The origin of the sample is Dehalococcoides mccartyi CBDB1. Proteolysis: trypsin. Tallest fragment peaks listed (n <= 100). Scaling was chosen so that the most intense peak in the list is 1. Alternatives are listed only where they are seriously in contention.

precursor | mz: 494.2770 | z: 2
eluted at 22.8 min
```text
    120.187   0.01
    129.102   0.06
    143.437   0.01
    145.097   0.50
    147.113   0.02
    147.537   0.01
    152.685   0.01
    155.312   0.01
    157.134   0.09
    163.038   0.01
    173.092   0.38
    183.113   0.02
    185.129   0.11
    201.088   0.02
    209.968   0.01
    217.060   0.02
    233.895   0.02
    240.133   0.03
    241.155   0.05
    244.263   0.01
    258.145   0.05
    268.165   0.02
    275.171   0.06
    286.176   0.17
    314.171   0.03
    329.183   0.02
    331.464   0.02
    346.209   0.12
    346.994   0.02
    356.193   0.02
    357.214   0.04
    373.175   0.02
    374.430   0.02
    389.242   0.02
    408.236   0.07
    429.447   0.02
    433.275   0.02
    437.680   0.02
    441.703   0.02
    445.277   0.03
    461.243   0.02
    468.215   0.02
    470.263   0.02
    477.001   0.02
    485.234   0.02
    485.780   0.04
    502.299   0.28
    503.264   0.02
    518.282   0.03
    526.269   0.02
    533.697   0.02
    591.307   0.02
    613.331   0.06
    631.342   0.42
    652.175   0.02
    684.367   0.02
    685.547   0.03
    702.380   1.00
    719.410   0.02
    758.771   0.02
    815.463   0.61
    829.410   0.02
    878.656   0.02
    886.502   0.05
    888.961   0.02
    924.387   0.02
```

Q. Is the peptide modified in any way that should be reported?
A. No modification to report.

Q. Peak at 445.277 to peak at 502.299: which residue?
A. They sit 57.022 apart, and that matches glycine (G) (residue mass 57.021).

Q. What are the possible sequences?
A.
* TAIAEGVAQK: 99%

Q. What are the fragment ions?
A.
129.102 → y1-H2O+
145.097 → a2+
147.113 → y1+
157.134 → int(AI-CO)
173.092 → b2+
185.129 → int(AI)
201.088 → int(AE)
258.145 → y2-NH3+
268.165 → b3-H2O+
275.171 → y2+
286.176 → b3+
314.171 → int(IAE)
329.183 → y3-NH3+
346.209 → y3+
356.193 → int(GVAQ)
357.214 → b4+
408.236 → y8++
445.277 → y4+
502.299 → y5+
613.331 → y6-H2O+
631.342 → y6+
684.367 → y7-H2O+
702.380 → y7+
815.463 → y8+
886.502 → y9+

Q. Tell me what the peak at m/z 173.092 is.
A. You are looking at b2+ at m/z 173.092, which corresponds to the first 2 residues (TA), charge 1+.

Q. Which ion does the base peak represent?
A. The peak at m/z 702.380 is y7+: the last 7 residues (AEGVAQK), charge 1+.

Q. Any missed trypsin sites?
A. No missed cleavages.